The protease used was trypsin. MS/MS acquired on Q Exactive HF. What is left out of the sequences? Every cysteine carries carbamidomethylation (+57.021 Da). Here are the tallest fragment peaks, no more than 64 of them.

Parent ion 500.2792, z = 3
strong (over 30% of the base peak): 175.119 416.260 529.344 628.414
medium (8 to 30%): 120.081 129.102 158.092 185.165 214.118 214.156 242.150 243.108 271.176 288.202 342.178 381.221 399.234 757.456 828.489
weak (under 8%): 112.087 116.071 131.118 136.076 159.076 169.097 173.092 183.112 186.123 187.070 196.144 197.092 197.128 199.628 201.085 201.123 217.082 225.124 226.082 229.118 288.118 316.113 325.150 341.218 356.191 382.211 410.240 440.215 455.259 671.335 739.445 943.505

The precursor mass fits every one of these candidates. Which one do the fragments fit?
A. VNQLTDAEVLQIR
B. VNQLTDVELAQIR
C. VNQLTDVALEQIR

Option A. Matched b and y ions per candidate: 11 for A, 9 for B and 9 for C.

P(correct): 99%
Peaks accounted for: R-NH3 immonium 112.087; y1-NH3 158.092; DA-CO internal 159.076; AE-CO internal 173.092; y1 175.119; a2 186.123; DA internal 187.070; b2-NH3 197.092; AE internal 201.085; EV-CO internal 201.123; b2 214.118; QL-CO internal 214.156; TD internal 217.082; EV internal 229.118; QL internal 242.150; NQ internal 243.108; y2-NH3 271.176; TDA internal 288.118; y2 288.202; DAE internal 316.113; b3-NH3 325.150; VLQ internal 341.218; b3 342.178; NQL internal 356.191; y3-NH3 399.234; y3 416.260; b4 455.259; y4 529.344; y5 628.414; b6 671.335; y6-H2O 739.445; y6 757.456; y7 828.489